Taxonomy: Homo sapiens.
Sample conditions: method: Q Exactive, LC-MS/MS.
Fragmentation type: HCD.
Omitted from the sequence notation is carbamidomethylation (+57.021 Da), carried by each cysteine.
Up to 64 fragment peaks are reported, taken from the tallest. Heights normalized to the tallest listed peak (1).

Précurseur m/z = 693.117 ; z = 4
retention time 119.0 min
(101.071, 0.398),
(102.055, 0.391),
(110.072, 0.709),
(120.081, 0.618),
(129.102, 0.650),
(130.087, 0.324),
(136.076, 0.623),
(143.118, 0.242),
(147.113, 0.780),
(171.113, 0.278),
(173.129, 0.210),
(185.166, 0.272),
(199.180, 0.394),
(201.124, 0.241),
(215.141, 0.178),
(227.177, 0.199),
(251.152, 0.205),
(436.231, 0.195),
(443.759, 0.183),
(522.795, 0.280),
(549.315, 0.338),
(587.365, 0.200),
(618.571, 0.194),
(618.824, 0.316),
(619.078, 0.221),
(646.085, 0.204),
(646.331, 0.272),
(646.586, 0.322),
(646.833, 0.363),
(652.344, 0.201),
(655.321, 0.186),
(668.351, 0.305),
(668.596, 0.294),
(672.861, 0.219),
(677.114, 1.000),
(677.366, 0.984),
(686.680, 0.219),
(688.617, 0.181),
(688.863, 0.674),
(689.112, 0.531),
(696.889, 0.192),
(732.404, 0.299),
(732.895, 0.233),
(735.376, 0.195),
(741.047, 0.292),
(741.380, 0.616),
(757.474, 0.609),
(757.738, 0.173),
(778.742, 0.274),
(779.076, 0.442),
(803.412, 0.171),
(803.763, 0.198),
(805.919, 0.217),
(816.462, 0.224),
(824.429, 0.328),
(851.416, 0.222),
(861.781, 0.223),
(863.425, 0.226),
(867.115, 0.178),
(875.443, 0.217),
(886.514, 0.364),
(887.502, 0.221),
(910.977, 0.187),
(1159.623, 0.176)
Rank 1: VAQHLGESTVRTIAM(+15.99)DGTEGLVRGQK
P(correct): 99%
Mods: oxidation on M15
Chemical formula: C115H197N37O40S
Monoisotopic mass: 2768.4239 Da
Explained intensity: 65%
Protein match: ATP synthase F(1) complex subunit beta, mitochondrial (ATP5F1B, P06576)
Residues: 99-124
Protein's organism: Homo sapiens
Measured neutral mass: 2768.439 Da
Peaks accounted for: 101.071: imm. Q, 102.055: imm. E, 110.072: imm. H, 129.102: y(1)-H2O, 130.087: y(1)-NH3, 143.118: a(2), 147.113: y(1), 171.113: b(2), 436.231: b(4), 443.759: y(8)^2, 522.795: y(10)^2, 549.315: b(5), 587.365: y(5), 618.571: y(23)^4, 618.824: y(23)^4 13C, 619.078: y(23)^4 13C2, 668.351: y(25)^4, 668.596: y(25)^4 13C, 677.114: precursor-CH4SO^4, 677.366: precursor-CH4SO^4 13C, 688.617: precursor-H2O^4, 688.863: precursor-NH3^4, 689.112: precursor-NH3^4 13C, 696.889: b(13)^2, 732.404: b(14)^2, 735.376: b(7), 741.047: y(21)^3, 741.380: y(21)^3 13C, 757.474: y(7), 778.742: y(22)^3, 779.076: y(22)^3 13C, 805.919: b(15)^2, 824.429: y(23)^3, 867.115: y(24)^3, 886.514: y(8)